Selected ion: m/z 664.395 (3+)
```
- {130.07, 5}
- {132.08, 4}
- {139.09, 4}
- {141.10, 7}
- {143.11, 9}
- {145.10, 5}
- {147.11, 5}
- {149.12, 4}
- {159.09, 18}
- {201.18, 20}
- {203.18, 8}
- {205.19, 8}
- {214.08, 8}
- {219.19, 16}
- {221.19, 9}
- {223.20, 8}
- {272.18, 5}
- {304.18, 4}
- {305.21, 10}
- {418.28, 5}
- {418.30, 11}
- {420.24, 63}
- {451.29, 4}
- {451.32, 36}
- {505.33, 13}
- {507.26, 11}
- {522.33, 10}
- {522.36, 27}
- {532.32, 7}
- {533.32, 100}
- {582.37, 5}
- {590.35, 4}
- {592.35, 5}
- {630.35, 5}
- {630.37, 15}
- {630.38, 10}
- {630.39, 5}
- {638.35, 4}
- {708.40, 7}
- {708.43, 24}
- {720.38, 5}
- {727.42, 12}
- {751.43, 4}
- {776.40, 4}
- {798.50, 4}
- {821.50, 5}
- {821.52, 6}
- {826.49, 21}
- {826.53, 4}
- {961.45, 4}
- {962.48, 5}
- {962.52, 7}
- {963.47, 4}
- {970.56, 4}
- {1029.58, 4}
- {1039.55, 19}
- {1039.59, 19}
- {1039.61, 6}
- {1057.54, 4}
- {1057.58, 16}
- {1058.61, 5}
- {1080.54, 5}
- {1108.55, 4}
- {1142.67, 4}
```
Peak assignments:
mz,ion
451.32,y1
522.36,y2
708.43,y3
821.52,y4
420.24,b1
533.32,b2
630.38,b3
727.42,b4
826.49,b5
970.56,b7
1057.58,b8
505.33,a2
798.50,a5
1029.58,a8
159.09,immonium W
Best match: [+304.2054]-DLPPVSGSIIWAK[+304.2054] (high, 99%)
PTMs: an iTRAQ 8-plex tag on the N-terminus and an iTRAQ 8-plex tag on K13 | Bond coverage: 11 of 12 | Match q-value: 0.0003 | Source protein: AAA+ ATPase domain-containing protein (DYNC1H1, A0ABI7XU61) | Protein's organism: Felis catus | Observed mass: 1990.163 Da | Order not fixed by the main ion series: S6-G7

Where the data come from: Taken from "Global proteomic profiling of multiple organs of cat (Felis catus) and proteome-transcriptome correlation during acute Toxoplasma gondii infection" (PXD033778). Taxon: Felis catus. Experimental condition: time: 7 days post-infection. Proteins were subjected to digestion with trypsin. Measurements were performed with TripleTOF 5600 as the instrument.